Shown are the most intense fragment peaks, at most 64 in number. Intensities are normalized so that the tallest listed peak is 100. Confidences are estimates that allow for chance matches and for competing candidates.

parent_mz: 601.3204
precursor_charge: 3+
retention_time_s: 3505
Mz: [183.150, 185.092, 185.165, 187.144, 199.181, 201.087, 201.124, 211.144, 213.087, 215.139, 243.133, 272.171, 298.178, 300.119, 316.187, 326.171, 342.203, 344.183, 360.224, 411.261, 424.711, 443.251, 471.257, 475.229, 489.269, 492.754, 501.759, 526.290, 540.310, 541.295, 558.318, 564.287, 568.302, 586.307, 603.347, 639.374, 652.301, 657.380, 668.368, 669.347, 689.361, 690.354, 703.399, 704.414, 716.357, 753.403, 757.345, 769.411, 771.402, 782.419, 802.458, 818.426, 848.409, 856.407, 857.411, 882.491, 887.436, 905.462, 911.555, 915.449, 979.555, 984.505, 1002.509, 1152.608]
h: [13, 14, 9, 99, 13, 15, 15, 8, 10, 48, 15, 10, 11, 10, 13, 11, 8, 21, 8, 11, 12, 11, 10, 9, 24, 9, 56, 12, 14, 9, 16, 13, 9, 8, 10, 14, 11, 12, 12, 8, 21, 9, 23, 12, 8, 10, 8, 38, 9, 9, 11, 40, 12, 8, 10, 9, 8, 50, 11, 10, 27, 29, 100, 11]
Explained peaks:
- y3, 360.224
- y4, 489.269
- y6, 703.399
- y7, 818.426
- y8, 905.462
- y9, 1002.509
- y9^2+, 501.759
- b2, 215.139
- b3, 316.187
- b5, 558.318
- b6, 657.380
- y4-18, 471.257
- y9-18^2+, 492.754
- y10-18^2+, 564.287
- b3-18, 298.178
- b4-18, 411.261
- b5-18, 540.310
- b6-18, 639.374
- a2, 187.144
- int PS, 185.092
- int LE, 243.133
- int PSD, 300.119
- int TLE-18, 326.171
- int LEV, 342.203
- int TLE, 344.183
- int TLEV, 443.251
Best hit: TITLEVE(+14.02)PSDTIENVK (0.90)
Modified residues: methylation on E7
Matched intensity: 59%
Residues the ladder does not order: T1-I2, L4-E5, T11-I12, N14-K16

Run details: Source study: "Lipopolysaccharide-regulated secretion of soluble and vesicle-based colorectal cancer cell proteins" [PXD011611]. Source species: Homo sapiens. Conditions of this sample: health: colorectal cancer. Protease: trypsin. Fragment spectra were generated by HCD and measured on Q Exactive.